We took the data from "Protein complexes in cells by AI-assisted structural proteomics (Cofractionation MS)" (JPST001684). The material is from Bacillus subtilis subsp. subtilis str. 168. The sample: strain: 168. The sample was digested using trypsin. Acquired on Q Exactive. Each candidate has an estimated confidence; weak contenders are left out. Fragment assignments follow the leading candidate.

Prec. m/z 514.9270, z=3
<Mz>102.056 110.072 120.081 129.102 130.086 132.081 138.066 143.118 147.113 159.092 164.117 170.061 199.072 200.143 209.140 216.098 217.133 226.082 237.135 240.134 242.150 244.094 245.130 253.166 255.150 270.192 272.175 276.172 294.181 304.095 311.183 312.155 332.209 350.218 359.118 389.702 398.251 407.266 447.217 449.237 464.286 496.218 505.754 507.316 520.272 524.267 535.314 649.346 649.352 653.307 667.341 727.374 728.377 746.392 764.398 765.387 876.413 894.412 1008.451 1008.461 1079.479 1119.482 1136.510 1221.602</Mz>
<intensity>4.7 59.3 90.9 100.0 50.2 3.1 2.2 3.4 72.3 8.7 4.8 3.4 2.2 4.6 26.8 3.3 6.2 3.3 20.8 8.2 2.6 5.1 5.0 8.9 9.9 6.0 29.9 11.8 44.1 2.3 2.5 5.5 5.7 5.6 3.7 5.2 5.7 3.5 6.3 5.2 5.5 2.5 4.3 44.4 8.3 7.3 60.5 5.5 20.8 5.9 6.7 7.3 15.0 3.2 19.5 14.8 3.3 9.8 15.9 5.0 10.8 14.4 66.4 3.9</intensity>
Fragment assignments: 147.113 = y1 +K | 294.181 = y2 +F | 407.266 = y3 +I | 464.286 = y4 +G | 765.387 = y7 +DDA | 894.412 = y8 +E | 1008.461 = y9 +N | 270.192 = b2 +IR | 398.251 = b3 +Q | 535.314 = b4 +H | 649.352 = b5 +N | 389.702 = b6++ +E | 447.217 = b7++ +D | 1008.451 = b8 +D | 1079.479 = b9 +A | 1136.510 = b10 +G | 129.102 = y1-H2O | 130.086 = y1-NH3 | 276.172 = y2-H2O | 253.166 = b2-NH3 | 496.218 = b8-NH3++ | 1119.482 = b10-NH3 | 507.316 = a4 | 216.098 = internal-NE-CO | 226.082 = internal-NE-H2O | 242.150 = internal-AGI | 244.094 = internal-NE | 359.118 = internal-NED | 102.056 = immonium E | 110.072 = immonium H | 120.081 = immonium F
Matches:
  IRQHNEDDAGIFK: 99%
Precursor mass error: +0.3 ppm
Intensity explained: 75%
Protein: Protein phosphatase PrpC (prpC, O34779)
Position in protein: 12-24
Species: Bacillus subtilis
Measured neutral mass: 1541.759 Da
Residues whose order the peaks leave open: I1-R2